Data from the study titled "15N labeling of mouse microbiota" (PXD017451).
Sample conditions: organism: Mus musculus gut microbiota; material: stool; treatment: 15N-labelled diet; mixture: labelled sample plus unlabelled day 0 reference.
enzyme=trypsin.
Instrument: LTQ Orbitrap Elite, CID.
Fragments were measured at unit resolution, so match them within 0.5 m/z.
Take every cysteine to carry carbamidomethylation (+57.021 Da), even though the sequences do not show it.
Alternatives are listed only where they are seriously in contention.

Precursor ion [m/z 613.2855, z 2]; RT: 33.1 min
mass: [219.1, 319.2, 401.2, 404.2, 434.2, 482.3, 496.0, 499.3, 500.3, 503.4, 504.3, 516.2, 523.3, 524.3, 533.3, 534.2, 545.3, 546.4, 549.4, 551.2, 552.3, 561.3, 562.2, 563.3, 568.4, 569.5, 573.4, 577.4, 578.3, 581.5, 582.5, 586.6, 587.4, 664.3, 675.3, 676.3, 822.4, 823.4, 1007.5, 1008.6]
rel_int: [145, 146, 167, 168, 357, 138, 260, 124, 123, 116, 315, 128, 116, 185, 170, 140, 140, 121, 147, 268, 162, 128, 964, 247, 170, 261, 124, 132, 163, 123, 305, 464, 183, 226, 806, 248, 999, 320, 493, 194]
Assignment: SMGQFIQDGSR (prob. 0.99)
Modifications: none; Calculated monoisotopic mass: 1224.5557 Da; Mass error: +0.6 ppm; Neutral mass: 1224.556 Da
Fragment assignments:
  219.1 b2+
  319.2 y3+
  404.2 b4+
  434.2 y4+
  504.3 y9++
  523.3 a5+
  533.3 b5-H2O+
  551.2 b5+
  562.2 y5+
  563.3 y5+ M+1
  664.3 b6+
  675.3 y6+
  676.3 y6+ M+1
  822.4 y7+
  823.4 y7+ M+1
  1007.5 y9+
  1008.6 y9+ M+1